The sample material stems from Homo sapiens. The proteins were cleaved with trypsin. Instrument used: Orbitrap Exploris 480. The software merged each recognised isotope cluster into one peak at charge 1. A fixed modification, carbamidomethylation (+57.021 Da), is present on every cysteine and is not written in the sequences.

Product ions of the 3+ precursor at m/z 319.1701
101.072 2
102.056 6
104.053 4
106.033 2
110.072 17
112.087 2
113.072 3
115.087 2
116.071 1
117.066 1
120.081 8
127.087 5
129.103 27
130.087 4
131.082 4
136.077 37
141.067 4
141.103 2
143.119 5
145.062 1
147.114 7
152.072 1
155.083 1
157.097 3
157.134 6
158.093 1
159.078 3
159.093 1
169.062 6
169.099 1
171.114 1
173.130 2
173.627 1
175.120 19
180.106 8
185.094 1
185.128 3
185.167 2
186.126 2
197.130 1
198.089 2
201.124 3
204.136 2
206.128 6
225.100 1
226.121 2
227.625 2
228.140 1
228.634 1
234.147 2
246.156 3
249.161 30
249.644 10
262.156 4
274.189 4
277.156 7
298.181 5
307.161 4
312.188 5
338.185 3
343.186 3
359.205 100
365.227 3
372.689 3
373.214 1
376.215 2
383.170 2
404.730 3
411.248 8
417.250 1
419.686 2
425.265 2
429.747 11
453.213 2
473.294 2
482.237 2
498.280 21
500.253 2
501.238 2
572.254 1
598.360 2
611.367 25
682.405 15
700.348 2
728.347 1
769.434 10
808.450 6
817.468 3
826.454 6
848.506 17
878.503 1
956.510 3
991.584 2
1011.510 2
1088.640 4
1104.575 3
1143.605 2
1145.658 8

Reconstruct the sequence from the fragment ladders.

Precursor record: m/z 319.1701 | charge 3+ | neutral mass 954.488 Da.

In the y series, reading runs from the C-terminus and begins at water plus a proton (19.018):
y1 175.120: +156.102 = R
y2 274.189: +99.069 = V
y3 411.248: +137.059 = H
y4 498.280: +87.032 = S
y5 611.367: +113.087 = L/I
y6 682.405: +71.038 = A
y7 769.434: +87.029 = S
y8 826.454: +57.020 = G
Delta (MH+ - last y): 129.04 = E

The peptide EGSALSHVR is the match, with a theoretical mass of 954.488 Da. The mass differences alone cannot distinguish L from I.

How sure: 0.99
Explained peaks:
- 611.367: y5
- 498.280: y4
- 175.120: y1
- 110.072: H immonium
- 682.405: y6
- 769.434: y7
- 249.644: y4^2
- 411.248: y3
- 826.454: y8
- 102.056: a1
- 206.128: y3^2
- 169.062: b2-18
- 808.450: y8-18
- 274.189: y2
- 159.078: a2
- 338.185: internal-LSH
- 404.730: y8-18^2
- 112.087: R-17 immonium
- 376.215: y7-18^2
- 158.093: y1-17
- 228.140: y6^3